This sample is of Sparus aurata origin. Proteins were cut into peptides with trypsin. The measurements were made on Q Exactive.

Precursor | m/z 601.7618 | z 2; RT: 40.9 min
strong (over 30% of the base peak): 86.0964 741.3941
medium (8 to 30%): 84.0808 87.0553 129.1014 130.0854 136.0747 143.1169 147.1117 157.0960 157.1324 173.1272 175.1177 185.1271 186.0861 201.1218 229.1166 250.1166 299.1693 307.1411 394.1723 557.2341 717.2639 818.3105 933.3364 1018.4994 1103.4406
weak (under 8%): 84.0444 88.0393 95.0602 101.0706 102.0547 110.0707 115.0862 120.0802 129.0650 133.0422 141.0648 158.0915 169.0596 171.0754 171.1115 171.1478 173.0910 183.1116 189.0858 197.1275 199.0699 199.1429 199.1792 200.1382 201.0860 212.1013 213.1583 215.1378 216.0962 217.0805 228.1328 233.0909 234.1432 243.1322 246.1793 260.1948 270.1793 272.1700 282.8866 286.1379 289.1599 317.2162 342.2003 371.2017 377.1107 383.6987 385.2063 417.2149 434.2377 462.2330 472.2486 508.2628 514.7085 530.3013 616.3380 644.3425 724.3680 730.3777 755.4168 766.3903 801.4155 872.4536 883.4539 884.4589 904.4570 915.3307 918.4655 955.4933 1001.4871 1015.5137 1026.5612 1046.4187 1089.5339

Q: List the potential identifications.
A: VGLDTC(cam)YSC(cam)K, very strong

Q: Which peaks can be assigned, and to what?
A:
m/z 86.0964: L/I immonium
m/z 933.3364: y7
m/z 129.1014: a2
m/z 147.1117: y1
m/z 84.0808: K-NH3 immonium
m/z 1103.4406: y9
m/z 818.3105: y6
m/z 394.1723: y3
m/z 157.0960: b2
m/z 136.0747: Y immonium
m/z 717.2639: y5
m/z 307.1411: y2
m/z 143.1169: int. GL-CO
m/z 557.2341: y4
m/z 201.1218: int. LD-CO
m/z 229.1166: int. LD
m/z 130.0854: y1-NH3
m/z 171.1115: int. GL
m/z 133.0422: C(cam) immonium
m/z 1046.4187: y8
m/z 915.3307: y7-H2O
m/z 217.0805: int. DT
m/z 286.1379: int. GLD
m/z 385.2063: b4
m/z 514.7085: y8-H2O 2+
m/z 88.0393: D immonium
m/z 189.0858: int. DT-CO
m/z 377.1107: int. DTC(cam)
m/z 270.1793: b3
m/z 199.0699: int. DT-H2O
Probable second peptide in the scan: IANYPNIQNR (2+), giving y1 175.1177, b2 185.1271, y2 289.1599, b3 299.1693, y3 417.2149, b4 462.2330, y4 530.3013, y5 644.3425, y6 741.3941, y7 904.4570, y8 1018.4994, y9 1089.5339